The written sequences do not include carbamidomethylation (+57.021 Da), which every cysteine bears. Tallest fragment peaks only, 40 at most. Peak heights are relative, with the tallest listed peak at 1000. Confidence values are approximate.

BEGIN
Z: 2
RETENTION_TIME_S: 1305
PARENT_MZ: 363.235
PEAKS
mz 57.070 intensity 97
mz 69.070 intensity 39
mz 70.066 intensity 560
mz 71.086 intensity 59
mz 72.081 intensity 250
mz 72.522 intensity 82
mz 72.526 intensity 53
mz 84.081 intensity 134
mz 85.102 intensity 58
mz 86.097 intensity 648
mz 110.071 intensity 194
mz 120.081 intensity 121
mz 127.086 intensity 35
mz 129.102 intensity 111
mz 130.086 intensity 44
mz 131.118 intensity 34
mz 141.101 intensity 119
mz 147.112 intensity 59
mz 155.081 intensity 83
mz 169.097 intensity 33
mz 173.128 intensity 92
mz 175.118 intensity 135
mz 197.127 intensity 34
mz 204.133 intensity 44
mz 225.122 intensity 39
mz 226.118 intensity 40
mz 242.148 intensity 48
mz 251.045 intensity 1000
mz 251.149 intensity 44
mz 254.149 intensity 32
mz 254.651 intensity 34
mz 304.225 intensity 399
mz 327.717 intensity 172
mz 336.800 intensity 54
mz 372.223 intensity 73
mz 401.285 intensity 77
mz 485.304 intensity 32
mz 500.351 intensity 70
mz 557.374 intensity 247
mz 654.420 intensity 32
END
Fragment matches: y1 (175.12), y3 (401.29), y4 (500.35), y5 (557.37), y6 (654.42), y6^2 (327.72), b2 (169.10), b3 (226.12), a2 (141.10), internal PG-CO (127.09), internal PG (155.08), internal PGV (254.15), imm. P (70.07), imm. V (72.08), imm. L/I (86.10)
Putative IDs:
  APGVIIR: 98%
Theoretical neutral mass: 724.4596 Da | Backbone bonds with an ion: 5 of 6 | Source protein: DNA-directed RNA polymerase subunit beta' (rpoC, A0A0K2G9J9) | Protein's organism: Nitrospira moscoviensis | Precursor neutral mass: 724.455 Da

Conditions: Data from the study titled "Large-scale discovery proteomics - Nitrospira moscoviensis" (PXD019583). The material is from Nitrospira moscoviensis. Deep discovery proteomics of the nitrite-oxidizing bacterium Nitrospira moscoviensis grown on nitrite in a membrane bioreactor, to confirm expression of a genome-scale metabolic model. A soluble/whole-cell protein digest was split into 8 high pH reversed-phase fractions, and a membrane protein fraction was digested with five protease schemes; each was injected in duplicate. Conditions of this sample: run type: fraction series; strain: M-1; genome: NZ_CP011801.1; material: cells; medium: NOB mineral salts medium with nitrite; setting: membrane bioreactor, steady state; extract: soluble protein fraction, high pH reversed-phase fractionated; fraction: high pH fraction 5. The peptides result from digestion with trypsin. MS/MS acquired on Q Exactive.